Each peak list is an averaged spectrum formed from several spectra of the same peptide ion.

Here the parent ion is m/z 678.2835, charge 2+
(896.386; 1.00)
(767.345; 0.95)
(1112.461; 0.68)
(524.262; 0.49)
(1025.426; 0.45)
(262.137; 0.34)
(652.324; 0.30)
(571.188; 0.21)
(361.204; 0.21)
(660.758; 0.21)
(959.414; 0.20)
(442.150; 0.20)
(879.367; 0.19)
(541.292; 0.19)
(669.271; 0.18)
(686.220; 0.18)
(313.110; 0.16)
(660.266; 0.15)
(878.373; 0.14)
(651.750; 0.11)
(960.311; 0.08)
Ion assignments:
| m/z | ion |
|---|---|
| 262.137 | y2 |
| 313.110 | b3-H2O |
| 361.204 | y3 |
| 442.150 | b4-H2O |
| 524.262 | y4 |
| 571.188 | b5-H2O |
| 652.324 | y5 |
| 669.271 | precursor-H2O++ |
| 686.220 | b6-H2O |
| 767.345 | y6 |
| 878.373 | y7-H2O |
| 879.367 | y7-NH3 |
| 896.386 | y7 |
| 1025.426 | y8 |
| 1112.461 | y9 |
Shortlist:
1. ENSEEDQYVDK, probability 99%
PTMs: none
Formula: C55H82N14O26
Calculated mass: 1354.5525 Da
Matched intensity: 86%
Backbone bonds with an ion: 8 of 10
Order not fixed by the main ion series: E1-N2, D10-K11

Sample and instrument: Sample source (organism): Zea mays. Fragmentation: CID.